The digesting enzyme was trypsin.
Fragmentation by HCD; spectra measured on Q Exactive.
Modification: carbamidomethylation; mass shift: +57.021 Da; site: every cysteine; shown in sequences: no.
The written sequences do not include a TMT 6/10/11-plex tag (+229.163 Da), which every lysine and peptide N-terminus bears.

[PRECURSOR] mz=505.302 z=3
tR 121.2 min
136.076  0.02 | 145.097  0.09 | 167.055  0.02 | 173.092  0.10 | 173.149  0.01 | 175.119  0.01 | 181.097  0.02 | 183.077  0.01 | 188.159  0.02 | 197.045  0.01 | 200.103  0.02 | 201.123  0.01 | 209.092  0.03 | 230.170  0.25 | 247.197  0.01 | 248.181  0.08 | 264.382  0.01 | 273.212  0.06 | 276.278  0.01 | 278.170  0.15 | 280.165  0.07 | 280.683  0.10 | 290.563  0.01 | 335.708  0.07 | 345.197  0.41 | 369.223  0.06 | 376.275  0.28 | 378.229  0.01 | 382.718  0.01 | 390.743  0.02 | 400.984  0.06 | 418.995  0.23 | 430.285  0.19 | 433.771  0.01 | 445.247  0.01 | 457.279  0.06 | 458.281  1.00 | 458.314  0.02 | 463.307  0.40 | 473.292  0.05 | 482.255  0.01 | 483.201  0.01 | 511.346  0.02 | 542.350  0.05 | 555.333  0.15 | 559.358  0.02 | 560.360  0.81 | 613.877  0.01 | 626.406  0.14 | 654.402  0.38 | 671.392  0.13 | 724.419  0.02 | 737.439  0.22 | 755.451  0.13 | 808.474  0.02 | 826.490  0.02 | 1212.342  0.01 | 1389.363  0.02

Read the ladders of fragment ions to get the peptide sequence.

In neutral form, the 3+ precursor at m/z 505.302 has a mass of 1512.884 Da.

y ladder, read from the C-terminal end, beginning with water plus a proton (19.018):
y1 376.275: +357.257 = K(+229.16)
y2 463.307: +87.032 = S
y3 560.360: +97.053 = P
What remains between the final y ion and the whole peptide (MH+)? 953.53 = an unresolved gap

Reading the b ions from the N-terminus, with a proton (1.007) as the start:
b1 345.197: +344.190 = D with the terminal +229.16
b2 458.281: +113.084 = L/I
b3 555.333: +97.052 = P
b4 654.402: +99.069 = V
b5 755.451: +101.049 = T
b6 826.490: +71.039 = A

b 826.490 plus y 560.360 differs from the neutral mass plus two protons by 128.05 = Q

The sequence assigned to this spectrum is DIPVTAQPSK, and its computed mass is 1512.892 Da. Note that the steps do not separate L from I.

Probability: 0.99
Peak assignments:
| m/z | ion |
|---|---|
| 458.281 | b2 |
| 560.360 | y3 |
| 345.197 | b1 |
| 463.307 | y2 |
| 654.402 | b4 |
| 376.275 | y1 |
| 230.170 | whole tag |
| 737.439 | b5-H2O |
| 430.285 | a2 |
| 555.333 | b3 |
| 626.406 | a4 |
| 755.451 | b5 |
| 671.392 | y4-NH3 |
| 280.683 | y3 2+ |
| 173.092 | int TA |
| 145.097 | int TA-CO |
| 335.708 | y4-H2O 2+ |
| 542.350 | y3-H2O |
| 826.490 | b6 |
| 200.103 | int AQ |
| 808.474 | b6-H2O |
| 201.123 | int VT |